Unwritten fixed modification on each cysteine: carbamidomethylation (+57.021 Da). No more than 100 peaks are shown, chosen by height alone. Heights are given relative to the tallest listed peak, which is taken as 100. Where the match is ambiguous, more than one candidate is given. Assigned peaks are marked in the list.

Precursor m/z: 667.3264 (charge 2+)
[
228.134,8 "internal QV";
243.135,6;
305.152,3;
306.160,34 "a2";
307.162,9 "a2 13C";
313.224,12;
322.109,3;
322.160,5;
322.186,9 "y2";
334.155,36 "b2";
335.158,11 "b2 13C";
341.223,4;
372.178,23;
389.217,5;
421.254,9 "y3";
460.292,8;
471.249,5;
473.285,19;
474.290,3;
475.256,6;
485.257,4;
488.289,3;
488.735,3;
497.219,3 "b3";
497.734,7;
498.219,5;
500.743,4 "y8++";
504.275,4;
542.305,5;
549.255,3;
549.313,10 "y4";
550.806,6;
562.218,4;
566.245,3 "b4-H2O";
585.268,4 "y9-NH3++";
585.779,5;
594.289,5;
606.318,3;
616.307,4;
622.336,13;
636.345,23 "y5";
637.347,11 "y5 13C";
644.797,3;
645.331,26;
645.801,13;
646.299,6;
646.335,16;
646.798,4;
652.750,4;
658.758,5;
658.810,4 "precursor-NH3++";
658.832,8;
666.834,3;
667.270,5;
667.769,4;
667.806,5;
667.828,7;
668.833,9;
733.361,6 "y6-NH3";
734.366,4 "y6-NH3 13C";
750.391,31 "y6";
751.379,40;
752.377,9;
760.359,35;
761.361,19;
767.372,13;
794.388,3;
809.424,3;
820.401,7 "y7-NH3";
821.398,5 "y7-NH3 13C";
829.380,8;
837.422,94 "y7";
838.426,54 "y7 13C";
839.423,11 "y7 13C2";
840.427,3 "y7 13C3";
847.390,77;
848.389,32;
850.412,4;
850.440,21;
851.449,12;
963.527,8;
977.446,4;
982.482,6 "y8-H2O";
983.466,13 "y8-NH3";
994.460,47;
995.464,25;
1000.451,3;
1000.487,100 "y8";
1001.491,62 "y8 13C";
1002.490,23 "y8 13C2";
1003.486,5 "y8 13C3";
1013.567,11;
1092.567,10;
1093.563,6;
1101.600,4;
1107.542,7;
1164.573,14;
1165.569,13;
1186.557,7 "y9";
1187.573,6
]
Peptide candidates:
1) FWYSNSQVFR [confident, 99%]
Molecular formula: C64H84N16O16
Calculated monoisotopic mass: 1332.6251 Da
Intensity explained: 45%
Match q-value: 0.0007
Order not shown by the fragments: F9-R10
Probable co-eluting peptide: LEEIVEFAQTR, 2+, precursor 667.85. Ions: b2 243.135, b3 372.178, b4 485.257, y7 850.440, y8 963.527, y9 1092.567

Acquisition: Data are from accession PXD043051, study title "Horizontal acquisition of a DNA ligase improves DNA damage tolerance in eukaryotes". The sample is from Adineta vaga. Experimental condition: material: whole animal soluble protein extract. Protease for the digest: trypsin. Spectra were acquired on timsTOF Pro.